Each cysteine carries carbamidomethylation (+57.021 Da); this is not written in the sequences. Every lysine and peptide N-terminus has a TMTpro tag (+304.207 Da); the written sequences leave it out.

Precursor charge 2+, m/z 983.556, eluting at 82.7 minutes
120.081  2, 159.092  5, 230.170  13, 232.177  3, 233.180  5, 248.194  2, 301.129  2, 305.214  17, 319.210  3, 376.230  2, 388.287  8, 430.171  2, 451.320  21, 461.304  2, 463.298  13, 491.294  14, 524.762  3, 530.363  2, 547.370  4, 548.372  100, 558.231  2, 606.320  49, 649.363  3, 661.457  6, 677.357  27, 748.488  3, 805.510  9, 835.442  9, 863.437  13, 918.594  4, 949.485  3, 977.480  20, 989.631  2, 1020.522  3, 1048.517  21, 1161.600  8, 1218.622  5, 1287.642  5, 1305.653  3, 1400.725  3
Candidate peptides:
1) WDAWNALGSLPK [very strong]
Bond coverage: 11 of 11
Protein's organism: Rattus norvegicus
Precursor neutral mass: 1965.097 Da
Explained peaks: 159.092 [Imm-W], 301.129 [int(WN)], 305.214 [tag ion], 451.320 [y1], 463.298 [a1], 491.294 [b1], 530.363 [y2-H2O], 548.372 [y2], 606.320 [b2], 649.363 [a3], 661.457 [y3], 677.357 [b3], 748.488 [y4], 805.510 [y5], 835.442 [a4], 863.437 [b4], 918.594 [y6], 949.485 [a5], 977.480 [b5], 989.631 [y7], 1020.522 [a6], 1048.517 [b6], 1161.600 [b7], 1218.622 [b8], 1287.642 [b9-H2O], 1305.653 [b9], 1400.725 [b10-H2O]

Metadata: Sample from Rattus norvegicus. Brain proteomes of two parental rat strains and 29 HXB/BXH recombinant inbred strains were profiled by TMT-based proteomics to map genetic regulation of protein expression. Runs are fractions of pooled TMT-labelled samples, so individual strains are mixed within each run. Conditions of this sample: material: whole brain. Digestion enzyme: trypsin. Precursors were fragmented using HCD; instrument: Orbitrap Fusion.